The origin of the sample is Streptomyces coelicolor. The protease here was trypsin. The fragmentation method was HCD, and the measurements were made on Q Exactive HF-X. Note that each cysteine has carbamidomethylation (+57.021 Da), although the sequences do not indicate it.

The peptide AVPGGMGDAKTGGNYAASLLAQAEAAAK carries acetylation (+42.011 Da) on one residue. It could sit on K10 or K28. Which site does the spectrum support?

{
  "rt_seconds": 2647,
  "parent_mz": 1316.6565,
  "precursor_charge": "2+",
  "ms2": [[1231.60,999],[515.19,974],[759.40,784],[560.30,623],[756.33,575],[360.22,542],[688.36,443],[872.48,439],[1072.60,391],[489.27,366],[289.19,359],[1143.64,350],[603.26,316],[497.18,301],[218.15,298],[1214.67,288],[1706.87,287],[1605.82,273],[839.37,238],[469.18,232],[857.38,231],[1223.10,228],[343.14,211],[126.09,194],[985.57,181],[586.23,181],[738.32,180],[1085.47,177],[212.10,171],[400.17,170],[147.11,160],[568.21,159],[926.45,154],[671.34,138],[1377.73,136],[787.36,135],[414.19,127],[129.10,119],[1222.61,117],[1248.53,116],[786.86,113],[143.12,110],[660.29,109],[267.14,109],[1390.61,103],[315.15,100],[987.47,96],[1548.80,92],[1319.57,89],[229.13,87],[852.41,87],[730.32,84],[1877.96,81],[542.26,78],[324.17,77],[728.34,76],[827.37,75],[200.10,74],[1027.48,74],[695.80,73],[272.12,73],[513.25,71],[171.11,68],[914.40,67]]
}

With the modification on K10 there is a fit to y4 at 360.22, y6 at 560.30 and y8 at 759.40; with it on K28 there is not. Assigned site K10: AVPGGMGDAK[Acetyl]TGGNYAASLLAQAEAAAK.

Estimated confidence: 99%
Explained peaks:
126.09: Imm-K(ac)-NH3
129.10: y1-H2O
143.12: a2
147.11: y1
171.11: b2
200.10: int. AQ
212.10: int. PGG
218.15: y2
272.12: int. AEA
289.19: y3
343.14: int. PGGM
360.22: y4
489.27: y5
513.25: b6
515.19: int. PGGMGD
560.30: y6
671.34: y7-NH3
688.36: y7
728.34: a9
738.32: b9-H2O
756.33: b9
759.40: y8
872.48: y9
926.45: b10
985.57: y10
1027.48: b11
1072.60: y11
1143.64: y12
1214.67: y13
1222.61: y26-H2O^2+
1223.10: y26-NH3^2+
1231.60: y26^2+
1377.73: y14
1548.80: y16
1605.82: y17
1706.87: y18